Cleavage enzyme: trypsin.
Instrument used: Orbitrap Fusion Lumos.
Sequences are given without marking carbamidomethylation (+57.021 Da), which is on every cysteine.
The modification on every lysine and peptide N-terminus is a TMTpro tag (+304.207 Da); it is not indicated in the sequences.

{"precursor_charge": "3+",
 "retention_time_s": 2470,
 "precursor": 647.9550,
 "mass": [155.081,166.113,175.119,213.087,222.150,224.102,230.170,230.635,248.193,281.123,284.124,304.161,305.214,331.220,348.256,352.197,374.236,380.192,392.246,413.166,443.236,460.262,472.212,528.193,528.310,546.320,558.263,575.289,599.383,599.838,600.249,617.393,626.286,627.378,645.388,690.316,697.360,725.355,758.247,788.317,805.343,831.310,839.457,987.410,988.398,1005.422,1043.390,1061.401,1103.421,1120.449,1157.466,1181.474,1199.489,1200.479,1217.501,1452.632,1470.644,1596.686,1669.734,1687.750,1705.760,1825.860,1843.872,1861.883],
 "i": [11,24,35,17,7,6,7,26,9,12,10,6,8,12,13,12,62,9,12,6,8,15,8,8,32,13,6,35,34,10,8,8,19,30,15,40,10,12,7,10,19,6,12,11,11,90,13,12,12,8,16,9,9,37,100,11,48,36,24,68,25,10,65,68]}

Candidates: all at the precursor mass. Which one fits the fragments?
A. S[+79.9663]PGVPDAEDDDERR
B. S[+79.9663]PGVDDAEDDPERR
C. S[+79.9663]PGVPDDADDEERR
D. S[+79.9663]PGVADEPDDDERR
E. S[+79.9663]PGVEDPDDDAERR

A, peptide S[+79.9663]PGVPDAEDDDERR. Matched fragment ions of the b and y series: 15 for A, 10 for B, 12 for C, 13 for D and 10 for E.

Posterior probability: 99%
Ions assigned: {"y10+": 1217.501, "y8+": 1005.422, "y13+": 1470.644, "y5+": 690.316, "y10-NH3+": 1200.479, "y1+": 175.119, "y4+": 575.289, "b3-H3PO4+": 528.310, "b4-H3PO4+": 627.378, "y3++": 230.635, "y2++": 166.113, "y6+": 805.343, "b3+": 626.286, "int. PD": 213.087, "y3+": 460.262, "b4+": 725.355, "y2+": 331.220, "y9-NH3+": 1103.421, "b6-H3PO4+": 839.457, "y13-H2O+": 1452.632, "y8-H2O+": 987.410, "y8-NH3+": 988.398, "int. PG": 155.081, "y6-NH3+": 788.317, "a4+": 697.360, "int. PDA": 284.124, "y10-H2O+": 1199.489, "y10-H2O++": 600.249, "whole tag": 305.214, "b1+": 472.212, "int. PDAED": 528.193, "y3-NH3+": 443.236, "y9+": 1120.449, "int. PDAE": 413.166, "y4-NH3+": 558.263}